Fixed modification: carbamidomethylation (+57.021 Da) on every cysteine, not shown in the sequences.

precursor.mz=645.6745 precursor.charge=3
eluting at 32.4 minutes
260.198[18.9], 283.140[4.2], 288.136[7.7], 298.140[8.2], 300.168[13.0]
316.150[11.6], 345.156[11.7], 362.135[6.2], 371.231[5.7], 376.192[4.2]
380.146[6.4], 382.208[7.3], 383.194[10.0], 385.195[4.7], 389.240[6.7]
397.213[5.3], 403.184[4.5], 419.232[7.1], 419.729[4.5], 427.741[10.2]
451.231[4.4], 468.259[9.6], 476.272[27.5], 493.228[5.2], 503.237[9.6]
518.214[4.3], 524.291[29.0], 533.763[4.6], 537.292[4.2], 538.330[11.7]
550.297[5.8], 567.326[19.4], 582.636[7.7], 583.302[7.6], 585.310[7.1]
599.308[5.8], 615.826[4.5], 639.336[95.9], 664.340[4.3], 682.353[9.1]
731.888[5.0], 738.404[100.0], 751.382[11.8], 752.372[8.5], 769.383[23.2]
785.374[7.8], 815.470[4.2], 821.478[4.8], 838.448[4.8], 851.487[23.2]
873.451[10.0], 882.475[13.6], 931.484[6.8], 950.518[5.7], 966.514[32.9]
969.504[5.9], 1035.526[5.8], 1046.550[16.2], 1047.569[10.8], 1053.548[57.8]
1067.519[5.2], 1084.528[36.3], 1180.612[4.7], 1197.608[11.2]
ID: GKNPAVDSLSDIVYSELK
Confidence: firm
Modifications: none; Elemental formula: C85H139N21O30; Calculated monoisotopic mass: 1933.9997 Da; Mass error: +1.0 ppm; Intensity explained: 73%; From protein: DUF676 domain-containing protein (MXAN_3283, Q1D791); Measured neutral mass: 1934.002 Da; Residues the ladder does not order: G1-N3, P4-A5, L17-K18
Fragment assignments: 260.198 (y2), 283.140 (b3-NH3), 298.140 (DSL-H2O internal), 300.168 (b3), 316.150 (DSL internal), 362.135 (YSE-H2O internal), 371.231 (y3-H2O), 376.192 (b8-H2O(2+)), 380.146 (YSE internal), 382.208 (NPAV internal), 383.194 (PAVD internal), 385.195 (b8(2+)), 389.240 (y3), 403.184 (DSLS internal), 451.231 (b5-NH3), 468.259 (b5), 476.272 (y4), 493.228 (YSEL internal), 533.763 (b11-H2O(2+)), 550.297 (b6-NH3), 567.326 (b6), 599.308 (b12(2+)), 639.336 (y5), 664.340 (b7-H2O), 682.353 (b7), 738.404 (y6), 751.382 (b8-H2O), 769.383 (b8), 851.487 (y7), 882.475 (b9), 966.514 (y8), 969.504 (b10), 1035.526 (y9-H2O), 1053.548 (y9), 1084.528 (b11), 1197.608 (b12)

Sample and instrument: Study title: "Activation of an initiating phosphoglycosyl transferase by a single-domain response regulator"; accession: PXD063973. Sample from Myxococcus xanthus DK 1622. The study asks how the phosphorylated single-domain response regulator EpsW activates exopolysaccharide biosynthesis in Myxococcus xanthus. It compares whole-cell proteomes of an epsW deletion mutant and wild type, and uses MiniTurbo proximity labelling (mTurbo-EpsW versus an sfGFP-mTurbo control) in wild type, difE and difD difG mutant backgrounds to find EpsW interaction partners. The proteins were cleaved with trypsin. These are HCD spectra acquired on Orbitrap Exploris 480.